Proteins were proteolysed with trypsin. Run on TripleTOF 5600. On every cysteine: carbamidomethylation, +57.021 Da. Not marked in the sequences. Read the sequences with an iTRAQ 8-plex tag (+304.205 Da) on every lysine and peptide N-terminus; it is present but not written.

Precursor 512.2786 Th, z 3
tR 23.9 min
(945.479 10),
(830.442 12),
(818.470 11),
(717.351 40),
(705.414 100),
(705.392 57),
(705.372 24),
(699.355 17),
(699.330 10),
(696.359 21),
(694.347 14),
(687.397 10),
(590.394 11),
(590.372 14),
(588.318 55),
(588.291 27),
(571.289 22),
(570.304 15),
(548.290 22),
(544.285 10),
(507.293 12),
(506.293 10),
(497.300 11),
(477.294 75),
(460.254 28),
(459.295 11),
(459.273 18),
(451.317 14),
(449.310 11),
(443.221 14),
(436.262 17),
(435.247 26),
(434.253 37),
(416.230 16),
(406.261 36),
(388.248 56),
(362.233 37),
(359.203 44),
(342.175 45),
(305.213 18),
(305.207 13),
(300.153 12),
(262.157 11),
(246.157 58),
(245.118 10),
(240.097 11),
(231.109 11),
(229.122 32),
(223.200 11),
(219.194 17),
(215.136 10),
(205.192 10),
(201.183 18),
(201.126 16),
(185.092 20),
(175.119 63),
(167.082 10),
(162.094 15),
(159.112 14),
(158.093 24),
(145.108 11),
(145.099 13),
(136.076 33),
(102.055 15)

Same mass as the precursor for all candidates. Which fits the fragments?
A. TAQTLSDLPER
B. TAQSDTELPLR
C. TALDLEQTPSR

Answer: C (TALDLEQTPSR). Totals of matched b and y ions: 3 for A, 3 for B and 11 for C.

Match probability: 0.99
Annotation: 175.12: y1 | 359.20: y3 | 460.25: y4 | 588.32: y5 | 717.35: y6 | 830.44: y7 | 945.48: y8 | 406.26: b1 | 477.29: b2 | 590.37: b3 | 705.41: b4 | 158.09: y1-NH3 | 342.18: y3-NH3 | 443.22: y4-NH3 | 570.30: y5-H2O | 571.29: y5-NH3 | 699.33: y6-H2O | 459.30: b2-H2O | 687.40: b4-H2O | 449.31: a2 | 167.08: internal PS-H2O | 185.09: internal PS | 102.06: imm(E) | 305.21: whole tag